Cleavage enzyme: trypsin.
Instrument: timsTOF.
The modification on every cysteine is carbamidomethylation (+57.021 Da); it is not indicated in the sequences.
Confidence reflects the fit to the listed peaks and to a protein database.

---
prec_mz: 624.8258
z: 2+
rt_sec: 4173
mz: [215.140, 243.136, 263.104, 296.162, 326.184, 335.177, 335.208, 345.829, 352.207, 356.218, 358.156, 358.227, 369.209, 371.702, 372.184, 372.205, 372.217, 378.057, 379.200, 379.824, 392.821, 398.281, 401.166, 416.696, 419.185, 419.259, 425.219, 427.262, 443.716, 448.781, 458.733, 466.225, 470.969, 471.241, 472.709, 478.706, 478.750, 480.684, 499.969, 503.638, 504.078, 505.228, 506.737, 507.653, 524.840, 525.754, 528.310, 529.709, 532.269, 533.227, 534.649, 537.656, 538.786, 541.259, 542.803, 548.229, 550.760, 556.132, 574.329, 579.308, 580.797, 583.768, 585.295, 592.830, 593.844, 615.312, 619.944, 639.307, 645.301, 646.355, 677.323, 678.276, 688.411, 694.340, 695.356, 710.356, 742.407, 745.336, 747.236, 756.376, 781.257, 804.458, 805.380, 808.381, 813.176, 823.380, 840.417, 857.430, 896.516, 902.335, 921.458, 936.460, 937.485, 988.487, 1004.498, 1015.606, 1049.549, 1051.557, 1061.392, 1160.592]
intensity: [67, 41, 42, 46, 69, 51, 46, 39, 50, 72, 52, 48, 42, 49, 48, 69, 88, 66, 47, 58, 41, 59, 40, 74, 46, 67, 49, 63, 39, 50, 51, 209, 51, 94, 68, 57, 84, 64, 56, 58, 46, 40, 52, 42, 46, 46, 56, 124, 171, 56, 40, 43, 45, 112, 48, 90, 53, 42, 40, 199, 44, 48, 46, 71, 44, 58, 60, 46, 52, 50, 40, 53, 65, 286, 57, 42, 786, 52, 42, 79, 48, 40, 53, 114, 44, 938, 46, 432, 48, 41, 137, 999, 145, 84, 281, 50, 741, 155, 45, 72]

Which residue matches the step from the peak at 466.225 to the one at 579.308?
Subtraction gives 113.083, which matches the residue mass of leucine or isoleucine (L/I) (113.084).

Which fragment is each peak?
936.460 is y8, 823.380 is y7, 1049.549 is y9, 694.340 is y6, 466.225 is y4, 579.308 is y5, 471.241 is internal LLED, 1160.592 is y10-NH3, 356.218 is internal LLE, 805.380 is y7-H2O, 358.156 is internal LED, 296.162 is b3-NH3, 580.797 is y10-NH3²⁺, 401.166 is internal DLDG, 677.323 is y6-NH3

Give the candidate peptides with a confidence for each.
AQLLEDLDGFK
ID confidence: firm, 99%

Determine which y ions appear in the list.
y4, y5, y6, y7, y8 and y9.

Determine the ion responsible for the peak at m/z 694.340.
The ion y6 accounts for m/z 694.340: the last 6 residues (DLDGFK), charge 1+.

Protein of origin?
Marker of proliferation Ki-67 (MKI67, E1BPD7), residues 2197 to 2207.